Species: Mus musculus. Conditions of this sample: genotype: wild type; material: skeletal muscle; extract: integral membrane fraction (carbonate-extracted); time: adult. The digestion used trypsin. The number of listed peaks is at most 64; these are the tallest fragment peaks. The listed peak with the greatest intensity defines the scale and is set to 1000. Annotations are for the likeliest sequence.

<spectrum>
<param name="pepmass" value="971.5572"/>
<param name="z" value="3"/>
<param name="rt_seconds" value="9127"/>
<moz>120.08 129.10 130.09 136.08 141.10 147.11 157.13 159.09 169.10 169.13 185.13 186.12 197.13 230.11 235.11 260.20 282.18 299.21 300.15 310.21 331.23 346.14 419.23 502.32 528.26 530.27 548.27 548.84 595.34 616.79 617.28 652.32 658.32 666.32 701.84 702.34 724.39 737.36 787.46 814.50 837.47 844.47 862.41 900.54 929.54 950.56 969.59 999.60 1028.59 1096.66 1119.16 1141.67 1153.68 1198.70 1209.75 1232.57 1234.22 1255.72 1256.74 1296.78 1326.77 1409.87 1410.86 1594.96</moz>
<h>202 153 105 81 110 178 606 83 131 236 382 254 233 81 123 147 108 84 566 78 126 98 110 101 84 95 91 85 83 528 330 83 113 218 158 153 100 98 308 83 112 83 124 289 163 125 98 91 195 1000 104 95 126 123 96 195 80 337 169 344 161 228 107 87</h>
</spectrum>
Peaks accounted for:
ion	m/z
F immonium	120.08
y_1-H2O	129.10
y_1-NH3	130.09
y_1	147.11
a_2	157.13
W immonium	159.09
internal PV-CO	169.13
b_2	185.13
internal PV	197.13
internal TQ	230.11
y_2	260.20
internal LK[Carbamidomethyl]	299.21
b_3	300.15
internal LPV	310.21
y_4	502.32
b_5	548.27
y_10++	548.84
internal PVIGLD	595.34
b_6-H2O	658.32
y_7	787.46
b_7	862.41
y_8	900.54
y_17++	969.59
y_9	999.60
y_10	1096.66
y_19++	1119.16
y_11	1209.75
y_12	1296.78
y_13	1409.87
y_14	1594.96
Suggested sequence: ALDFTQWLMVLK[Carbamidomethyl]ISLPVIGLDELLK
Chance of being right: 85%
Alternative assignments: ALDFTQWLM[Carbamidomethyl]VLKISLPVIGLDELLK, 5%
Modifications: carbamidomethylation on K12
Molecular formula: C138H226N30O36S
Monoisotopic mass: 2911.6497 Da
Precursor mass error: +0.0 ppm
Backbone bonds with an ion: 17 of 24
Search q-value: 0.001
Observed mass: 2911.650 Da